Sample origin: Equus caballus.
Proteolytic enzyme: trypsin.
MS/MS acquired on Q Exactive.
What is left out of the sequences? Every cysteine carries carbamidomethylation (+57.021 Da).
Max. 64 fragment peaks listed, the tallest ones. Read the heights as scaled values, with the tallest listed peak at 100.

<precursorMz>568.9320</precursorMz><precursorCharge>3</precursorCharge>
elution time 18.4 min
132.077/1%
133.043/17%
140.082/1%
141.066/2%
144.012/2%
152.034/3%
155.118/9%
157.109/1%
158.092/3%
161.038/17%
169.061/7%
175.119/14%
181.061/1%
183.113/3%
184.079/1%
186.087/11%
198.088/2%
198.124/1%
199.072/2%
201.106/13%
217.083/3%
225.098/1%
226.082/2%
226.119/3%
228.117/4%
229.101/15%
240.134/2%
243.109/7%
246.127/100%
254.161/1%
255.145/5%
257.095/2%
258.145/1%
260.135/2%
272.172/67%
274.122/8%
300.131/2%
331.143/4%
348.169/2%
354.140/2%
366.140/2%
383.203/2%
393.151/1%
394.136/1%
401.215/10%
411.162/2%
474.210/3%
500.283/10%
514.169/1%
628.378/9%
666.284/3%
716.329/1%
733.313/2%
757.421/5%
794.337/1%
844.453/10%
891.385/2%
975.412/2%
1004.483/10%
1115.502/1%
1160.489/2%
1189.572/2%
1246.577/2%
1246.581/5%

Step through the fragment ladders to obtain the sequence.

The precursor appears at m/z 568.9320 with charge 3+; its neutral mass is 1703.774 Da.

We read the y series from the C-terminus, starting from water plus a proton (19.018):
y1 175.119: +156.101 = R
y2 272.172: +97.053 = P
y3 401.215: +129.043 = E
y4 500.283: +99.068 = V
y5 628.378: +128.095 = K
y6 757.421: +129.043 = E
y7 844.453: +87.032 = S
y8 1004.483: +160.030 = C(+57.02)
y10 1189.572: +185.089 = perhaps A + N, or G + Q (order unknown)
y11 1246.581: +57.009 = G
Mass difference, last y ion to MH+: 458.20 = an unread stretch

b series | from N-terminus | start H+ (1.007):
b2 274.122: +273.115 = perhaps C(+57.02) + L/I, or S + W (order unknown)
b3 331.143: +57.021 = G

From b 331.143, y 1246.581 and the neutral mass: 128.06 = Q

What the steps support is [273.115]GQG[185.089]CSEKVEPR; they leave the rest open.

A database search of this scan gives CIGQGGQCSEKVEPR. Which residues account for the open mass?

- C[+57.0215]I: calculated 273.115, observed 273.115
- GQ: calculated 185.080, observed 185.089
The whole peptide comes to 1703.772 Da, against 1703.774 measured.

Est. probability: 99%
Peak annotations: 175.119: y1 | 272.172: y2 | 401.215: y3 | 500.283: y4 | 628.378: y5 | 757.421: y6 | 844.453: y7 | 1004.483: y8 | 1189.572: y10 | 1246.581: y11 | 274.122: b2 | 331.143: b3 | 157.109: y1-H2O | 158.092: y1-NH3 | 254.161: y2-H2O | 255.145: y2-NH3 | 383.203: y3-H2O | 133.043: a1 | 246.127: a2 | 186.087: int. GQ | 199.072: int. SE-H2O | 217.083: int. SE | 240.134: int. EK-H2O | 243.109: int. GQG | 258.145: int. EK | 300.131: int. GQGG